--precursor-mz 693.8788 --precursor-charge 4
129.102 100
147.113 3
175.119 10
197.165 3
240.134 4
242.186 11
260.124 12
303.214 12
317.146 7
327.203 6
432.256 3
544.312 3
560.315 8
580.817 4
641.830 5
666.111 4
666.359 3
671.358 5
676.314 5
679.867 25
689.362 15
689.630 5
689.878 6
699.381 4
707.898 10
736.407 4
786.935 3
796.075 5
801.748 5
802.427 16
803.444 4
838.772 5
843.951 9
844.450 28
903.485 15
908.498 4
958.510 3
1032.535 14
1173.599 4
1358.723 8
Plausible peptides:
#1 LKKTETQEKNTLPTKETIEQEKR | 99%
Formula: C118H206N34O42; Precursor error: -6.1 ppm; Intensity explained: 53%; Backbone bonds with an ion: 15 of 22; Protein: Thymosin beta-10 (TMSB10, P63313); Protein positions: 18-40; Taxon: Homo sapiens; Precursor neutral mass: 2771.486 Da; Order not fixed by the main ion series: L1-K2, T4-E8, P13-T14, T17-I18
Explained peaks: y1 = 175.119 | b2 = 242.186 | y2 = 303.214 | PTK internal = 327.203 | y3 = 432.256 | y4 = 560.315 | y9^2+ = 580.817 | y11^2+ = 679.867 | y5 = 689.362 | prec-NH3^4+ = 689.630 | prec-NH3^4+ isotope = 689.878 | b12-NH3^2+ = 699.381 | b12^2+ = 707.898 | y12^2+ = 736.407 | y13^2+ = 786.935 | y20^3+ = 801.748 | y14^2+ = 843.951 | y21^3+ = 844.450 | y7 = 903.485 | b8 = 958.510 | y8 = 1032.535 | y11 = 1358.723

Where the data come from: The origin of the sample is Homo sapiens. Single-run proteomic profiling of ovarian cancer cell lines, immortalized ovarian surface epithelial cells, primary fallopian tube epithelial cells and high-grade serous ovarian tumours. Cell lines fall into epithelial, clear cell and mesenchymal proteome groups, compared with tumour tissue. Recorded for this sample: material: cell line; strain: PEO1. The protein sample was treated with trypsin for digestion. Fragmentation technique: HCD.